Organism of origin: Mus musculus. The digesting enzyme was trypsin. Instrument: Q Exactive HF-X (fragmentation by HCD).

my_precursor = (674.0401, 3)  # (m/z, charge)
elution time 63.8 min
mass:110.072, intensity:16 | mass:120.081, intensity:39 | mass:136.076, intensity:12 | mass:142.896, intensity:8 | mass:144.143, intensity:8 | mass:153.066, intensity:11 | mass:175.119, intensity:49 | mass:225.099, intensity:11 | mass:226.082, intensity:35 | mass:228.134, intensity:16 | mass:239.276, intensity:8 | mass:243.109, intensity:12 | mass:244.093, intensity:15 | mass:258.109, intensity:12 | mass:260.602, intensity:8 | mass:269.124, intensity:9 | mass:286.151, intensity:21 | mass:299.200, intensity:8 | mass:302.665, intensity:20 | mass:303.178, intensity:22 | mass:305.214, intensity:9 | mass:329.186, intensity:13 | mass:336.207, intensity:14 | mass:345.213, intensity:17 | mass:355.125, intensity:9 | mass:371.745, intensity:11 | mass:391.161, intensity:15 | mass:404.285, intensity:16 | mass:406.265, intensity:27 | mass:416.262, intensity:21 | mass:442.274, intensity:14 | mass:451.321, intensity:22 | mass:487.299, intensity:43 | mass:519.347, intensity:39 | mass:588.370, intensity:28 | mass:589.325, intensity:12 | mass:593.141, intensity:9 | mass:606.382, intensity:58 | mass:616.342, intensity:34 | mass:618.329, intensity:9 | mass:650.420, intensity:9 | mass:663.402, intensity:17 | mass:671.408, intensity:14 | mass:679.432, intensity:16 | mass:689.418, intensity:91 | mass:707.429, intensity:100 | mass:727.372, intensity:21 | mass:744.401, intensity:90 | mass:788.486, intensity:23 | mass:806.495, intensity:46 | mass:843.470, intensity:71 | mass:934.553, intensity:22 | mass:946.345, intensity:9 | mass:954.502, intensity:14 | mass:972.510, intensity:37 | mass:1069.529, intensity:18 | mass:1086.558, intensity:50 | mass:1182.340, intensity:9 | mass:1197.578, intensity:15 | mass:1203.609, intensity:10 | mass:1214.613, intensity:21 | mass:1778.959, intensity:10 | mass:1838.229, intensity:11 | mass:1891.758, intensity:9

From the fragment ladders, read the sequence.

Charge 3+ and m/z 674.0401 put the neutral mass of the precursor at 2019.098 Da.

The y ladder begins at 19.018 (water plus a proton) and is read from the C-terminus:
y1 175.119: +156.101 = R
y2 303.178: +128.059 = Q
y3 416.262: +113.084 = L/I
y4 487.299: +71.037 = A
y5 616.342: +129.043 = E
y6 744.401: +128.059 = Q
y7 843.470: +99.069 = V
y8 972.510: +129.040 = E
y9 1086.558: +114.048 = N
y10 1214.613: +128.055 = Q
From the last y ion to the whole peptide (MH+): 805.49 = a gap that this step does not resolve

Starting from a proton (1.007), the b series reads from the N-terminus:
b1 406.265: +405.258 = T with the terminal +304.21
b2 519.347: +113.082 = L/I
b3 606.382: +87.035 = S
b4 707.429: +101.047 = T
b5 806.495: +99.066 = V
b6 934.553: +128.058 = Q

The peptide [TMTpro]-TLSTVQNEVQEALQR is the match, with a theoretical mass of 2019.092 Da. These steps cannot tell L from I.

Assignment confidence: 99%
Annotation:
175.119	y1
226.082	NE-H2O internal
228.134	VQ internal
243.109	QN internal
244.093	NE internal
258.109	QE internal
286.151	y2-NH3
303.178	y2
305.214	whole tag
406.265	b1
416.262	y3
487.299	y4
519.347	b2
588.370	b3-H2O
606.382	b3
616.342	y5
679.432	a4
689.418	b4-H2O
707.429	b4
727.372	y6-NH3
744.401	y6
788.486	b5-H2O
806.495	b5
843.470	y7
934.553	b6
954.502	y8-H2O
972.510	y8
1069.529	y9-NH3
1086.558	y9
1197.578	y10-NH3
1214.613	y10